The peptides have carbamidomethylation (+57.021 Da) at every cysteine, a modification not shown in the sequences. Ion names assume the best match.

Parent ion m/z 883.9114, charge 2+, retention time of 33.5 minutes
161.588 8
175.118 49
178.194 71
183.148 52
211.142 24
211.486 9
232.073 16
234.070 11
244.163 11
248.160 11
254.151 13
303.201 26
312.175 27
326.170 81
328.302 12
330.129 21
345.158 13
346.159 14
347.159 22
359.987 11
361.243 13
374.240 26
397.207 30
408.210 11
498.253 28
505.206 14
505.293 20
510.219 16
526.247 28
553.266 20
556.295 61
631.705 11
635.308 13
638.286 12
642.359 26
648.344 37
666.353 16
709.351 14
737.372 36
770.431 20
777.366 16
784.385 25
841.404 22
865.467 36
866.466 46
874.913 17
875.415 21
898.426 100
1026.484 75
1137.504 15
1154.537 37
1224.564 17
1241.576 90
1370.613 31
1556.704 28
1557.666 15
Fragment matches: {"y1 +R": 175.118, "y2 +H": 312.175, "y4 +PF": 556.295, "y7 +GGN": 784.385, "y8 +G": 841.404, "y9 +G": 898.426, "y10 +Q": 1026.484, "y11 +Q": 1154.537, "y12 +S": 1241.576, "y13 +E": 1370.613, "y15 +DA": 1556.704, "b2 +PL": 211.142, "b3 +D": 326.170, "b4 +A": 397.207, "b5 +E": 526.247, "y11-NH3": 1137.504, "y12-NH3": 1224.564, "a2": 183.148, "a5": 498.253, "prec-H2O^2+": 874.913, "prec-NH3^2+": 875.415}
Best candidate: PLDAESQQGGGGNPFHR
Posterior probability: 99%
Modifications: none
Monoisotopic mass: 1765.8132 Da
Precursor mass error: -2.8 ppm
Intensity explained: 56%
Bond coverage: 12 of 16
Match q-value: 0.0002
Species: Homo sapiens
Neutral mass: 1765.808 Da

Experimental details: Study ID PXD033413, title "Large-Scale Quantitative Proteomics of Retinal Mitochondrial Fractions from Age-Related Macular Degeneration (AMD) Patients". Sampled organism(s): Homo sapiens. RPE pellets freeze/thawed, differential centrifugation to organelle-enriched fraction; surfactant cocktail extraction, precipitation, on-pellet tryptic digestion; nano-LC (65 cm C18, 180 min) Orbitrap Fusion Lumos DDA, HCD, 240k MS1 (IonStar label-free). Sample details: material: retinal pigment epithelium, organelle-enriched fraction; clinical group: early AMD (Minnesota Grading System stage 2). The protease here was trypsin. Spectra were acquired on Orbitrap Fusion Lumos.